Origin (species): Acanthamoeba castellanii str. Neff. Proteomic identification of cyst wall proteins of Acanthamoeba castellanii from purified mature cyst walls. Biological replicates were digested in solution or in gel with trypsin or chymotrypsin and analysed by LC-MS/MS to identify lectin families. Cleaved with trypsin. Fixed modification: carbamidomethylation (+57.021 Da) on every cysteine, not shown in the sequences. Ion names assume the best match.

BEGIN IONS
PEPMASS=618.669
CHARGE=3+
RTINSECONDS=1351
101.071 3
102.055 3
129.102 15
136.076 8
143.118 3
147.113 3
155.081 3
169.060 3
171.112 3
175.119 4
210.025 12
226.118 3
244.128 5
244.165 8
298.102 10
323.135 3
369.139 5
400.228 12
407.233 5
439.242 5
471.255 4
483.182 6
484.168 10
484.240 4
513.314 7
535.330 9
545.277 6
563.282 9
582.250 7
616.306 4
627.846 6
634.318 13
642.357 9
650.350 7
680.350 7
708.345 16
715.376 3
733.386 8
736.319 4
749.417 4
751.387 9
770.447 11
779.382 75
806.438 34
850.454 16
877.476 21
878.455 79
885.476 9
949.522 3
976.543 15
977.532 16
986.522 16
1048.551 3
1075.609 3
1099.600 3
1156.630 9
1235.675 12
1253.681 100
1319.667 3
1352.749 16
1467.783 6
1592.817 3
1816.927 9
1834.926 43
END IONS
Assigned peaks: 147.113 = y1+ +K, 244.165 = y2+ +P, 650.350 = y5+ +DKY, 749.417 = y6+ +V, 806.438 = y7+ +G, 877.476 = y8+ +A, 439.242 = y8++, 976.543 = y9+ +V, 1075.609 = y10+ +V, 545.277 = b5+, 708.345 = b6+ +Y, 779.382 = b7+ +A, 878.455 = b8+ +V, 1048.551 = b10+ +VA, 1319.667 = b13+ +GVD, 129.102 = y1-H2O+, 715.376 = b14-H2O++, 1592.817 = b15-H2O+, 680.350 = a6+, 751.387 = a7+, 850.454 = a8+, 143.118 = internal AV-CO, 171.112 = internal AV, 244.128 = internal DK, 136.076 = Imm-Y
Assignment: ARPYGYAVVAGVDKYPK (high, 99%)
PTMs: none
Chemical formula: C87H132N22O23
Calculated mass: 1852.9836 Da
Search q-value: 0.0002